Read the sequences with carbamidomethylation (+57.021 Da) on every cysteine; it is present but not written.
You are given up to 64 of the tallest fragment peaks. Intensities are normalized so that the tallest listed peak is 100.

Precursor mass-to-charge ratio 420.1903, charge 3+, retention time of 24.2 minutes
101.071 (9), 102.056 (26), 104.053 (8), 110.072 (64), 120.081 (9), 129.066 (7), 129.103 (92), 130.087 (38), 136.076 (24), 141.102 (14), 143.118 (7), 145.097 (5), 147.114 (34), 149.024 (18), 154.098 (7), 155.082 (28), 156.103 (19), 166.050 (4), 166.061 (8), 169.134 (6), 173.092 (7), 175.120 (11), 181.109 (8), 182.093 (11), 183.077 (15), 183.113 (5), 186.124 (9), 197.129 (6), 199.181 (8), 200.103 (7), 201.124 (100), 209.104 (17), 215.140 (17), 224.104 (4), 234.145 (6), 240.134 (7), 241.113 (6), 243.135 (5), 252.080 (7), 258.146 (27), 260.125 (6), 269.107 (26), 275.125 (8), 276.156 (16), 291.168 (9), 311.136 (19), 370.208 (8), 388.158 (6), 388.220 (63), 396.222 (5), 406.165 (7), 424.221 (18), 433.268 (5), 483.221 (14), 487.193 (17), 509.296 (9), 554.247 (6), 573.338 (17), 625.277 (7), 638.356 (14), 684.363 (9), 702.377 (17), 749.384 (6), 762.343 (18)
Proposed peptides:
1) DIMHHAYDEK, 99%
Formula: C54H79N15O18S
Marked peaks: 102.056 = imm(E), 104.053 = imm(M), 110.072 = imm(H), 129.103 = y1-H2O, 130.087 = y1-NH3, 136.076 = imm(Y), 147.114 = y1, 201.124 = a2, 258.146 = y2-H2O, 276.156 = y2, 406.165 = int MHH, 487.193 = int HAYD, 554.247 = y4, 762.343 = y6
Apparently also in the isolation window: QAELLEGKPGSK [z=3] - 200.103 = b2, 234.145 = y2, 291.168 = y3, 388.220 = y4, 573.338 = y6, 684.363 = b6, 702.377 = y7

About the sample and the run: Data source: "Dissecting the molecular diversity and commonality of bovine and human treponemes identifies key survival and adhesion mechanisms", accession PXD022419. Protein cleavage by trypsin. The mass spectrometer used for acquisition was Q Exactive.